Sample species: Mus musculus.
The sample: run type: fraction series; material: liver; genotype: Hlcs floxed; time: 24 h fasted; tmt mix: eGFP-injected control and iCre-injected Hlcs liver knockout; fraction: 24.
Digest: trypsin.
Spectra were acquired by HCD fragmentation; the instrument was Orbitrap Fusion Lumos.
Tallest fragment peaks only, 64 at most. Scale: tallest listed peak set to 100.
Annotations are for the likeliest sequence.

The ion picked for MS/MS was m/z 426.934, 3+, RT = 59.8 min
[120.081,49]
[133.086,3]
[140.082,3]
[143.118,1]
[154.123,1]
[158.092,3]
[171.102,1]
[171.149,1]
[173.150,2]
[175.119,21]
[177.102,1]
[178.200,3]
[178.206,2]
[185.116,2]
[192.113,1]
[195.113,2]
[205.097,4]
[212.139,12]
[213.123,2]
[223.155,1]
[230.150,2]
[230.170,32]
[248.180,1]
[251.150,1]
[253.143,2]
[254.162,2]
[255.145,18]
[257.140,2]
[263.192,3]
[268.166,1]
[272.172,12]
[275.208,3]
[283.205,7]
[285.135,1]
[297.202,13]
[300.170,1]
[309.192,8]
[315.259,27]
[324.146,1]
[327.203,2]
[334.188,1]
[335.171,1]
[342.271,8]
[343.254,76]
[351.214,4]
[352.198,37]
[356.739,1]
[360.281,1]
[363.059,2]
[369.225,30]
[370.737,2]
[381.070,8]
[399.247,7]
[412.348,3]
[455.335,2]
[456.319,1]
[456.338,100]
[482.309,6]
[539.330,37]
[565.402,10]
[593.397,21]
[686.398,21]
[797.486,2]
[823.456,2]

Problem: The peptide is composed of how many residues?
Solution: Length: 9 residues.

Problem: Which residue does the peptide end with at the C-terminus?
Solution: Arginine [R].

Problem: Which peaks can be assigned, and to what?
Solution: 175.119 y1 | 272.172 y2 | 369.225 y3 | 185.116 y3++ | 482.309 y4 | 539.330 y5 | 686.398 y6 | 823.456 y7 | 343.254 b1 | 456.338 b2 | 593.397 b3 | 297.202 b3++ | 370.737 b4++ | 797.486 b5 | 399.247 b5++ | 158.092 y1-NH3 | 254.162 y2-H2O | 255.145 y2-NH3 | 351.214 y3-H2O | 352.198 y3-NH3 | 315.259 a1 | 565.402 a3 | 177.102 internal FG-CO | 195.113 internal PP | 205.097 internal FG | 223.155 internal LH-CO | 251.150 internal LH | 257.140 internal HF-CO | 268.166 internal GLP | 285.135 internal HF | 120.081 Imm-F | 230.170 intact tag

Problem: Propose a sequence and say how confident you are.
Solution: {"(tmt)-ILHFGLPPR": "very strong, 99%"}